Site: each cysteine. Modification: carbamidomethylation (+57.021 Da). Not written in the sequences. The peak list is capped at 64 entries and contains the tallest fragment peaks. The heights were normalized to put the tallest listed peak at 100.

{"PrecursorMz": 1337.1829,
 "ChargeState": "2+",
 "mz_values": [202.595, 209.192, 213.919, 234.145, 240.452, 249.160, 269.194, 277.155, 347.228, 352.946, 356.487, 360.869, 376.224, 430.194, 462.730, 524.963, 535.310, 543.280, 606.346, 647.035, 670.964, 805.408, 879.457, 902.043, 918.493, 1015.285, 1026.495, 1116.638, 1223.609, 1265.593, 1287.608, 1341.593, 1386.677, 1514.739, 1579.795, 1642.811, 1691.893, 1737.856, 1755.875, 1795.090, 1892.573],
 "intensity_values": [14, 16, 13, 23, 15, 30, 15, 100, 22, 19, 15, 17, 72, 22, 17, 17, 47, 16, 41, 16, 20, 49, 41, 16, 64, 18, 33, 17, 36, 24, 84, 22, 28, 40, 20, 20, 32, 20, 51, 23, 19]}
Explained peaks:
234.145 y2
347.228 y3
535.310 y5
606.346 y6
879.457 y8
1026.495 y9
1287.608 y11
1386.677 y12
1514.739 y13
1755.875 y15
277.155 b2
376.224 b3
805.408 b7
918.493 b8
1223.609 y11-64
1737.856 y15-18
249.160 a2
430.194 int ISDN
Peptide candidates:
  LYVISDNIIQQVNFM(ox)SWASTLSK - near certain, 99%
PTMs: oxidation on M15 | Elemental formula: C121H189N29O37S | Theoretical neutral mass: 2672.3520 Da | Precursor error: -0.3 ppm | Share of listed intensity explained: 65% | Cleavages seen: 13 of 22 | Residues whose order the peaks leave open: L1-Y2, I4-N7, I9-Q10, N13-F14, S16-W17, S19-T20, S22-K23

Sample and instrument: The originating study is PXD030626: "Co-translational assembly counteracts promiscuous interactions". The sample analysed here came from Saccharomyces cerevisiae. The sample: material: affinity pull-down eluate. Proteolytic enzyme: trypsin. Mass spectrometer: Orbitrap Fusion Lumos. Processing: isotope clusters collapsed and converted to charge 1; other peaks left as measured.